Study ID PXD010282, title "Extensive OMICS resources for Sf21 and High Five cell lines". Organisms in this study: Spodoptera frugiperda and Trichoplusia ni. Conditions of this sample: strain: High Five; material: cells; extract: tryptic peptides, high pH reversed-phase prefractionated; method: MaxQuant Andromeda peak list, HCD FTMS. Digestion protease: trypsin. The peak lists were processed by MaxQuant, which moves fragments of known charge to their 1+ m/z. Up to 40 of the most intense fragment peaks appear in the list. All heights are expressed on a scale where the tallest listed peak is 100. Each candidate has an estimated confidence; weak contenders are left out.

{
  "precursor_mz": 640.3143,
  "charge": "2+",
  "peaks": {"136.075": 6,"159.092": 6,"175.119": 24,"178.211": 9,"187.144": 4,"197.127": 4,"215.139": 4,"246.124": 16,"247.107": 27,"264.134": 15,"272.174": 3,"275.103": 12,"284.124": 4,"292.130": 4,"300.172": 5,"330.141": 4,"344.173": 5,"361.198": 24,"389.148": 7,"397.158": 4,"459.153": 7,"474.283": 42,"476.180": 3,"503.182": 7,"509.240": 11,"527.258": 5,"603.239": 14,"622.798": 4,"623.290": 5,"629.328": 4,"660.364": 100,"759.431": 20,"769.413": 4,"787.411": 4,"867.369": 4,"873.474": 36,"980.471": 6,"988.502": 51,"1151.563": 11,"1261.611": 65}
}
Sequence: QYDNVWLWR
Match probability: 0.99
PTMs: none; Monoisotopic mass: 1278.6146 Da; Precursor error: -0.4 ppm; Share of listed intensity explained: 65%; Bonds covered: 8 of 8; Order not fixed by the main ion series: none
Labelled peaks:
y4: 660.36
y7: 988.50
y3: 474.28
y6: 873.47
y2: 361.20
y1: 175.12
y5: 759.43
a2: 264.13
b5-NH3: 603.24
b2-NH3: 275.10
y8: 1151.56
b3-H2O: 389.15
imm. Y: 136.08
imm. W: 159.09
y2-NH3: 344.17
internal-WL: 300.17
b2: 292.13
internal-WL-CO: 272.17